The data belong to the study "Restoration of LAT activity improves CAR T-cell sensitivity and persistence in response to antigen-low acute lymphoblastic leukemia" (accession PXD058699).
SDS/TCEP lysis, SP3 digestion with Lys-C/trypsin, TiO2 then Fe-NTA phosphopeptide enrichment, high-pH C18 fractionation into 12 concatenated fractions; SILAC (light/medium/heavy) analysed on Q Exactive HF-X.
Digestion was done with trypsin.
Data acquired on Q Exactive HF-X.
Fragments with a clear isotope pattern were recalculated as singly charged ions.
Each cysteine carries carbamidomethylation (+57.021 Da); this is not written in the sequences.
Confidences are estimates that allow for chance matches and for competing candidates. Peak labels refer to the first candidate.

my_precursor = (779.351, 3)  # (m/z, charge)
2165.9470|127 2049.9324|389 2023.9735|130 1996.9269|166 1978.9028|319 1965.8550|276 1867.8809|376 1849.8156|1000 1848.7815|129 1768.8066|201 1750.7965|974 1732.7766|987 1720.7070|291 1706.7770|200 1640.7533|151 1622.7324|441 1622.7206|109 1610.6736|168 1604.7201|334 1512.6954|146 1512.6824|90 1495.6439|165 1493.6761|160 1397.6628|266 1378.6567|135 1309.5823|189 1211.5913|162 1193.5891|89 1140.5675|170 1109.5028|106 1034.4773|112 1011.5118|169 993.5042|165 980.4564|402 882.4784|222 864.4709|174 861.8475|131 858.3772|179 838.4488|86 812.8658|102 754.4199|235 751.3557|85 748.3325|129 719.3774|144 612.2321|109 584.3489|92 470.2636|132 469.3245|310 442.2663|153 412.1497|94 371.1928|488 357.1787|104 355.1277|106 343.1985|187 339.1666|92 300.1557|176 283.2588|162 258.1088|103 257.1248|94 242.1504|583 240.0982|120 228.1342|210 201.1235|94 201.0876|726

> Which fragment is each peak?
201.0876 -> internal AE, 242.1504 -> b3, 371.1928 -> b4, 980.4564 -> y9, 1867.8809 -> y18-H3PO4, 469.3245 -> y4, 1720.7070 -> y16-H2O, 1965.8550 -> y18, 1397.6628 -> y14-H3PO4, 754.4199 -> y7-H3PO4, 882.4784 -> y9-H3PO4, 228.1342 -> internal VQ, 1768.8066 -> y17-H3PO4, 1309.5823 -> y12, 343.1985 -> a4, 300.1557 -> internal AEV, 1140.5675 -> y11-H3PO4, 1011.5118 -> y10-H3PO4, 1610.6736 -> y15, 1996.9269 -> y19-H3PO4, 1495.6439 -> y14, 283.2588 -> y2, 1211.5913 -> y12-H3PO4, 442.2663 -> a5, 1640.7533 -> y16-H3PO4, 1512.6954 -> y15-H3PO4, 470.2636 -> b5, 748.3325 -> y14++, 1848.7815 -> y17-H2O, 2165.9470 -> y20, 240.0982 -> internal GEA-H2O, 1034.4773 -> y20-H3PO4++, 1109.5028 -> y10, 357.1787 -> internal EVQ, 258.1088 -> internal GEA, 257.1248 -> internal QQ, 584.3489 -> y5, 339.1666 -> internal EVQ-H2O, 751.3557 -> y6

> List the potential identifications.
GLAEVQQDGEAEEGATS(ph)DGEK(+4)K(+4) [90%]; GLAEVQQDGEAEEGAT(ph)SDGEK(+4)K(+4) [5%]
The site of the modification is ambiguous.

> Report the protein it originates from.
A-kinase anchor protein 12 (AKAP12, Q02952), residues 582 to 603.